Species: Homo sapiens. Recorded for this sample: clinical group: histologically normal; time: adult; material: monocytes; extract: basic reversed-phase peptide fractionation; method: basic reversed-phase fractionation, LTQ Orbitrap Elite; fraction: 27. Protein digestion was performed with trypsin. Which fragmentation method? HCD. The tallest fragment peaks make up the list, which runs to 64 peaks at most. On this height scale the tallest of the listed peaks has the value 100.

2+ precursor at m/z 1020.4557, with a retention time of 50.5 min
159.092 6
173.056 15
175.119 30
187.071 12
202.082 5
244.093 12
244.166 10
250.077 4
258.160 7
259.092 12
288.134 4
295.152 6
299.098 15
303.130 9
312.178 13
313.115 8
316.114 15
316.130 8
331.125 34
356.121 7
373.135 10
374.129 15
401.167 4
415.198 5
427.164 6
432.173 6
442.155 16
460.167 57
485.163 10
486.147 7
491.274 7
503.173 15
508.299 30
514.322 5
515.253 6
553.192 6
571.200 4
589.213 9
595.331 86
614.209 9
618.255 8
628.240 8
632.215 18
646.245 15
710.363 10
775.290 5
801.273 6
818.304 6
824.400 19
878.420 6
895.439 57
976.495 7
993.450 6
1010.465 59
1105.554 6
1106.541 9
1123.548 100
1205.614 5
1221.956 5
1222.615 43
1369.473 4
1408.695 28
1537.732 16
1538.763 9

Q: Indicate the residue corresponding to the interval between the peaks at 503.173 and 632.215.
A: The two peaks differ by 129.042; this matches glutamate (E), residue mass 129.043.

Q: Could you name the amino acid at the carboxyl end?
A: Residue: arginine (R).

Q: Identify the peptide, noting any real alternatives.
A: [+43.0058]-ESGGEEWVLDANDSPVHR
Reliability: firm, 99%
Also possible: none found

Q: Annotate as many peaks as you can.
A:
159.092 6 imm W
173.056 15 b1
175.119 30 y1
187.071 12 int(GE)
202.082 5 int(SGG)
244.093 12 int(GGE)
244.166 10 none
250.077 4 none
258.160 7 none
259.092 12 int(EE)
288.134 4 int(EW-CO)
295.152 6 y2-NH3
299.098 15 b3-H2O
303.130 9 none
312.178 13 y2
313.115 8 none
316.114 15 int(GEE)
316.130 8 int(EW)
331.125 34 int(SGGE)
356.121 7 b4-H2O
373.135 10 int(GGEE)
374.129 15 b4
401.167 4 none
415.198 5 int(EWV)
427.164 6 none
432.173 6 none
442.155 16 none
460.167 57 none
485.163 10 b5-H2O
486.147 7 none
491.274 7 y4-NH3
503.173 15 b5
508.299 30 y4
514.322 5 none
515.253 6 none
553.192 6 none
571.200 4 none
589.213 9 none
595.331 86 y5
614.209 9 b6-H2O
618.255 8 none
628.240 8 none
632.215 18 b6
646.245 15 none
710.363 10 y6
775.290 5 none
801.273 6 none
818.304 6 none
824.400 19 y7
878.420 6 none
895.439 57 y8
976.495 7 none
993.450 6 none
1010.465 59 y9
1105.554 6 none
1106.541 9 none
1123.548 100 y10
1205.614 5 none
1221.956 5 none
1222.615 43 y11
1369.473 4 none
1408.695 28 y12
1537.732 16 y13
1538.763 9 none

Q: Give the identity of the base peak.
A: The signal at m/z 1123.548 corresponds to y10, namely the last 10 residues (LDANDSPVHR), charge 1+.